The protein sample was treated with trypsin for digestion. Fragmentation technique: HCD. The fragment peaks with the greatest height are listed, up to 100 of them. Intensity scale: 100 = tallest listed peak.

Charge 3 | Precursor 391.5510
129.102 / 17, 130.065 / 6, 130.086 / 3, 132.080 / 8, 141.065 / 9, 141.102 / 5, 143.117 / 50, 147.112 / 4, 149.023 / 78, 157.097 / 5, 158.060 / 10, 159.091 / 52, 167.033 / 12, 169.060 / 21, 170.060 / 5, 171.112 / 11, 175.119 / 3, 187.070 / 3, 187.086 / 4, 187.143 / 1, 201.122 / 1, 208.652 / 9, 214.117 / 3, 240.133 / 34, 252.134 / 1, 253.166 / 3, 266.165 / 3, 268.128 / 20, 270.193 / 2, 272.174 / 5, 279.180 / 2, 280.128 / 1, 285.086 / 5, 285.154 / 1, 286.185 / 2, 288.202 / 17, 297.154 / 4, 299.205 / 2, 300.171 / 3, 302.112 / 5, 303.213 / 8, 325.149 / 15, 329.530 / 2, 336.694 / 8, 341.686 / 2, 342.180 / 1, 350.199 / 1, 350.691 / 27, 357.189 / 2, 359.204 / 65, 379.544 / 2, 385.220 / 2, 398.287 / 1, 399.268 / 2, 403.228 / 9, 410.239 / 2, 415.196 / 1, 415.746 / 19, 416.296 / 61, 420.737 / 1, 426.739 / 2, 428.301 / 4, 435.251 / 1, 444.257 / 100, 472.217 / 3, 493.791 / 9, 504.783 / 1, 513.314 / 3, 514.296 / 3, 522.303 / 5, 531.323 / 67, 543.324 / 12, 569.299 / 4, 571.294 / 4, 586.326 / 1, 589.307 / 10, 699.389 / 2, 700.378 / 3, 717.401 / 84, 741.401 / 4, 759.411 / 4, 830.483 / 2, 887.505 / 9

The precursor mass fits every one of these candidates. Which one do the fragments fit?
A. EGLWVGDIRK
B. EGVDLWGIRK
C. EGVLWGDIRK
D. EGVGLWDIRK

Answer: D
How many b and y ions match? 9 for A, 9 for B, 11 for C and 15 for D.

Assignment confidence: firm, 99%
Peak identities: y1 +K 147.112; y2 +R 303.213; y3 +I 416.296; y3^2 208.652; y4 +D 531.323; y4^2 266.165; y5 +W 717.401; y5^2 359.204; y6 +L 830.483; y6^2 415.746; y7 +G 887.505; y7^2 444.257; y8^2 +V 493.791; y8^3 329.530; y9^2 +G 522.303; b2 +EG 187.070; y1-H2O 129.102; y1-NH3 130.086; y2-NH3 286.185; y3-H2O 398.287; y3-NH3 399.268; y4-H2O 513.314; y4-NH3 514.296; y5-H2O 699.389; y5-NH3 700.378; y5-H2O^2 350.199; y5-NH3^2 350.691; y7-H2O^2 435.251; b2-H2O 169.060; b3-H2O 268.128; b4-H2O 325.149; GL-CO internal 143.117; GV internal 157.097; GL internal 171.112; GVG internal 214.117; IR internal 270.193; LW-CO internal 272.174; LW internal 300.171; WD internal 302.112; GLW internal 357.189; DIR internal 385.220; LWD internal 415.196; GLWD internal 472.217; WDIR internal 571.294; immonium W 159.091